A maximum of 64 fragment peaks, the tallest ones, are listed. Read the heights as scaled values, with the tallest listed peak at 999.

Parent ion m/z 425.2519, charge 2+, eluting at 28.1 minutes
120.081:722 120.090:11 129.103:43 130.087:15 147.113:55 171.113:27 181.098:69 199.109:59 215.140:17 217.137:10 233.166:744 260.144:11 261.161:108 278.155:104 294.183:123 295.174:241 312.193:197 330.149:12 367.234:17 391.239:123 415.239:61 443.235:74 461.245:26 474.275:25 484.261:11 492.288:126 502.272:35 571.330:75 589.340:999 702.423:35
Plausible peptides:
* FLPTLMK	very high, 99%
PTMs: none | Chemical formula: C41H68N8O9S
Peak identities: 120.081 (immonium F), 129.103 (y1-18), 130.087 (y1-17), 147.113 (y1), 171.113 (int. PT-28), 181.098 (int. PT-18), 199.109 (int. PT), 215.140 (int. TL), 233.166 (a2), 260.144 (y2-18), 261.161 (b2), 278.155 (y2), 294.183 (int. LPT-18), 295.174 (y5^2+), 312.193 (int. LPT), 391.239 (y3), 443.235 (int. PTLM), 474.275 (y4-18), 492.288 (y4), 571.330 (y5-18), 589.340 (y5), 702.423 (y6)

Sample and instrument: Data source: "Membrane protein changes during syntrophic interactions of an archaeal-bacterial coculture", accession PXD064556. The study's record names Nitratidesulfovibrio vulgaris str. Hildenborough and Methanococcus maripaludis S2. Conditions of this sample: material: whole cells; medium: CCMA medium, anaerobic, 37 °C; time: stationary phase. The protease here was trypsin. Tandem mass spectra were obtained on Orbitrap Exploris 480 by means of HCD fragmentation.